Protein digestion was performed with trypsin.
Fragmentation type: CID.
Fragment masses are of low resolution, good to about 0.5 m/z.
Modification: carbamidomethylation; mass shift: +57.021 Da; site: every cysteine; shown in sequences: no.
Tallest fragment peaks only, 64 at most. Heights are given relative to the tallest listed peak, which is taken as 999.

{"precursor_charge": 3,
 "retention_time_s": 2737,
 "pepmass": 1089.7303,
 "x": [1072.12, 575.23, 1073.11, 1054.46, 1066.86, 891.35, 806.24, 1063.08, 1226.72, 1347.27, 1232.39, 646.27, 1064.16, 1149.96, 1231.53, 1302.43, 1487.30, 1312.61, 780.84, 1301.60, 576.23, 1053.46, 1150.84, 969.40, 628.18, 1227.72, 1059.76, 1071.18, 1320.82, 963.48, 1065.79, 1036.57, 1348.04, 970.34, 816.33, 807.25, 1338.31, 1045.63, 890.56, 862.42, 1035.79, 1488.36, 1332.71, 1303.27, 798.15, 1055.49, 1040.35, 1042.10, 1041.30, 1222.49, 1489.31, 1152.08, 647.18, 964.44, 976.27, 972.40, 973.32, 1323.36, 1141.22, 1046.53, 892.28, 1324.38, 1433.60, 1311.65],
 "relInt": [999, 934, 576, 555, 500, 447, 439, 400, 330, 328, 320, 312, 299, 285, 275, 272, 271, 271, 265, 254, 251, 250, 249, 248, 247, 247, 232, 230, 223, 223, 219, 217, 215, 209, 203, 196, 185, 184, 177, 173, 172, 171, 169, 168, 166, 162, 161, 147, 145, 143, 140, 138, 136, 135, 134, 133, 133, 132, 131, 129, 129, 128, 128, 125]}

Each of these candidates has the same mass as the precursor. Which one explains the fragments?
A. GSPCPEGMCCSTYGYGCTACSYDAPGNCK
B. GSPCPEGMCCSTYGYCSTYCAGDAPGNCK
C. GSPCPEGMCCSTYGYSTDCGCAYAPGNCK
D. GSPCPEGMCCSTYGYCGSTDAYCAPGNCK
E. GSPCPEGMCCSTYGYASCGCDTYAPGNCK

Answer: D (GSPCPEGMCCSTYGYCGSTDAYCAPGNCK).

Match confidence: near certain
Identified fragments: 575.23: y5 | 1066.86: y19++ | 806.24: y7 | 1226.72: y21++ | 1347.27: b24++ | 646.27: y6 | 1149.96: b21++ | 1231.53: b22++ | 1302.43: b23-H2O++ | 780.84: y14++ | 576.23: y5 isotope | 969.40: y8 | 628.18: b6 | 816.33: b8 | 807.25: y7 isotope | 862.42: y15++ | 1040.35: y9 | 1222.49: b22-H2O++ | 647.18: y6 isotope | 976.27: b9 | 972.40: y17++ | 1433.60: y25++ | 1311.65: b23++ or y23-H2O++